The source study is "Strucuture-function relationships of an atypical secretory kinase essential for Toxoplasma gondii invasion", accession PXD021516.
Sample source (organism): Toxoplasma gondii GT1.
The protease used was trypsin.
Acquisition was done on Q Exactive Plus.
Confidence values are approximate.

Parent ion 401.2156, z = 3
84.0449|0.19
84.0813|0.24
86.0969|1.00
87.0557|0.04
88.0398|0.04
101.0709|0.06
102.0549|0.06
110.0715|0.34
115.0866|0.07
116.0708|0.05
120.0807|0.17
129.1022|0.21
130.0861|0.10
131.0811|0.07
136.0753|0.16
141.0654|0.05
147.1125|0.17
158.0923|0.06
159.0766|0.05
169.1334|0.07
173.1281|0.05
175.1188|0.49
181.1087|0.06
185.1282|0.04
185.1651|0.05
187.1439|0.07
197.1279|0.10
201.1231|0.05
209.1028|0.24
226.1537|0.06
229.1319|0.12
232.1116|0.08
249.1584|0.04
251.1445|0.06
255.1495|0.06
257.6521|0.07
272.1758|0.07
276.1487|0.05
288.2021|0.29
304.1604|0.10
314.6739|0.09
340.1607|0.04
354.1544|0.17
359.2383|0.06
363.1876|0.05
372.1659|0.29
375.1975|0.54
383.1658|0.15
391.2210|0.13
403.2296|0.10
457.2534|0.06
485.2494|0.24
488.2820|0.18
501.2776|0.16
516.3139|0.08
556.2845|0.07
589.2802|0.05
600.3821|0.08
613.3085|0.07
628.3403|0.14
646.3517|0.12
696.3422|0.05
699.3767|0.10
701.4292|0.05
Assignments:
y1 +R	175.12
y2 +E	304.16
y3 +A	375.20
y4 +L	488.28
y6 +GT	646.35
b2 +HA	209.10
b3 +Y	372.17
b4 +I	485.25
b5 +A	556.28
b6 +G	613.31
y1-NH3	158.09
y6-H2O	628.34
y6-H2O²⁺	314.67
y7-H2O	699.38
b3-H2O	354.15
b7-H2O	696.34
a2	181.11
a4	457.25
int GT-CO	131.08
int GT-H2O	141.07
int GT	159.08
int IA	185.13
Imm-E-H2O	84.04
Imm-L/I	86.10
Imm-E	102.05
Imm-H	110.07
Imm-Y	136.08
Potential peptides:
1. HAYIAGTLAER (near certain, 99%)
Calculated monoisotopic mass: 1200.6251 Da | Precursor mass error: -0.1 ppm | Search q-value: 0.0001 | Source protein: Domain K-type RNA binding proteins family protein (TGGT1_235930, A0A125YQ53) | Residues: 324-334 | Measured neutral mass: 1200.625 Da | Order not fixed by the main ion series: H1-A2